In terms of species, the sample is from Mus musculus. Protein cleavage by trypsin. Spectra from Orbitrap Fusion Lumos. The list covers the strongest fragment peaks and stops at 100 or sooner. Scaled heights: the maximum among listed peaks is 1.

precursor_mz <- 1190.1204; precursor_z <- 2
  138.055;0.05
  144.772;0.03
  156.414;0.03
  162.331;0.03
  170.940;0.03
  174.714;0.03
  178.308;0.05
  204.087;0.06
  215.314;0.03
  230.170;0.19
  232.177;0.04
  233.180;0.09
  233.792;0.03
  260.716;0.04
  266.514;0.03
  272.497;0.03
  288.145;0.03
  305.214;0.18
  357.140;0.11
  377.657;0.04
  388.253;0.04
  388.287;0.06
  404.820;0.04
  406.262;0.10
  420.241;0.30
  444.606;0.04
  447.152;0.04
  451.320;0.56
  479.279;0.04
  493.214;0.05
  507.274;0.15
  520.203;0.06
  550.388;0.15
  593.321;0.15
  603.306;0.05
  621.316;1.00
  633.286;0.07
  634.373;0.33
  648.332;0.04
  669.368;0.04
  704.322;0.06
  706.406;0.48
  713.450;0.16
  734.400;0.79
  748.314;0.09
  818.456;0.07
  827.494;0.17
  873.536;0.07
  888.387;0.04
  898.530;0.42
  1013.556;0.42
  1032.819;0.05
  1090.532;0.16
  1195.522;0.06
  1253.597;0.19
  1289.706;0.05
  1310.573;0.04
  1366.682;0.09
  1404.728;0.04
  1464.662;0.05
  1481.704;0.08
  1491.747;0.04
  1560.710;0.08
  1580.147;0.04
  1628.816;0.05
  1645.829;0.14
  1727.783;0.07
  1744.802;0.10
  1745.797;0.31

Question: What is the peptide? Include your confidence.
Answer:
  [TMTpro]-DSNIPGSDYIN[Deamidated]ANYVK[TMTpro] (99%)

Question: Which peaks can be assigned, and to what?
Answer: 621.316 [b3], 734.400 [b4], 451.320 [y1], 706.406 [a4], 1013.556 [y6], 898.530 [y5], 420.241 [b1], 1253.597 [b9], 305.214 [cleaved tag], 827.494 [y4], 1090.532 [b8], 713.450 [y3], 507.274 [b2], 550.388 [y2], 593.321 [a3], 1645.829 [y12], 357.140 [int(PGSD)], 1366.682 [b10], 1481.704 [b11], 633.286 [int(PGSDYI)], 520.203 [int(PGSDY)], 1289.706 [y8], 1628.816 [y12-NH3], 603.306 [b3-H2O], 1404.728 [y9], 479.279 [a2]

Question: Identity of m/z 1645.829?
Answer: The ion y12 accounts for m/z 1645.829: the last 12 residues (PGSDYINANYVK), charge 1+.

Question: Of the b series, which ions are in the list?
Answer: b1, b2, b3, b4, b8, b9, b10 and b11.

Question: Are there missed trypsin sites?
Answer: None.

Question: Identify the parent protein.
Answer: Tyrosine-protein phosphatase non-receptor type 6 (Ptpn6, P29351), residues 293 to 308.